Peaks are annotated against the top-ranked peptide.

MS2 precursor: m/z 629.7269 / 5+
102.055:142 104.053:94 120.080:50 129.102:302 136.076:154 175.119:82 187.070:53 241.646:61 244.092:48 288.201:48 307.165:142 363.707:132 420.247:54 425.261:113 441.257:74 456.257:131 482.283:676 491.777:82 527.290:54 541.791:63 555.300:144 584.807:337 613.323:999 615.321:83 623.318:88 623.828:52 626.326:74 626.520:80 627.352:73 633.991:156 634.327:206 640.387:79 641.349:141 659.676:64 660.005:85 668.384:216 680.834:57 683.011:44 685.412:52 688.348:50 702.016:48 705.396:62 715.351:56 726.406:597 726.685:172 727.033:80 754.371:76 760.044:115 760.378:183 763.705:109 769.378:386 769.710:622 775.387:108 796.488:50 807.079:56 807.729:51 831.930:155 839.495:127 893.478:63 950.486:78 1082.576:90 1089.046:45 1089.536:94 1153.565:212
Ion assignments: y1+ = 175.119; y2+ = 288.201; y3+ = 425.261; y4+ = 482.283; y4++ = 241.646; y5+ = 613.323; y5++ = 307.165; y6+ = 726.406; y6++ = 363.707; y7+ = 839.495; y7++ = 420.247; y10+ = 1082.576; y10++ = 541.791; y11++ = 623.318; y12++ = 680.834; y13++ = 754.371; y17+++ = 659.676; b4+ = 441.257; b5+ = 555.300; b6+ = 668.384; b7+ = 796.488; b8++ = 456.257; b9++ = 491.777; b10++ = 527.290; b11++ = 584.807; b12++ = 641.349; b13++ = 705.396; b17++ = 950.486; b17+++ = 633.991; b18+++ = 688.348; b20++ = 1089.046; b21++ = 1153.565; b21+++ = 769.378; b22+++ = 807.079; a6+ = 640.387; precursor-NH3^5 = 626.326; internal-DA = 187.070; internal-GGE = 244.092; immonium E = 102.055; immonium M = 104.053; immonium F = 120.080; immonium Y = 136.076; b17+++ isotope = 634.327; y17+++ isotope = 660.005; b21+++ isotope = 769.710
Call: RGQVNLKDAADIKNNFDYGGEILMGHLR (0.99)
PTMs: none
Monoisotopic mass: 3143.5935 Da
Error: +1.5 ppm
Bond coverage: 22 of 27
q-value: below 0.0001
Protein's organism: Akkermansia muciniphila
Precursor neutral mass: 3143.598 Da
Residues whose order the peaks leave open: R1-V4

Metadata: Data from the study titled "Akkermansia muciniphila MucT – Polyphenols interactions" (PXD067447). Organism: Akkermansia muciniphila ATCC BAA-835. Digested with trypsin. Instrument and fragmentation method: Orbitrap Exploris 480, HCD.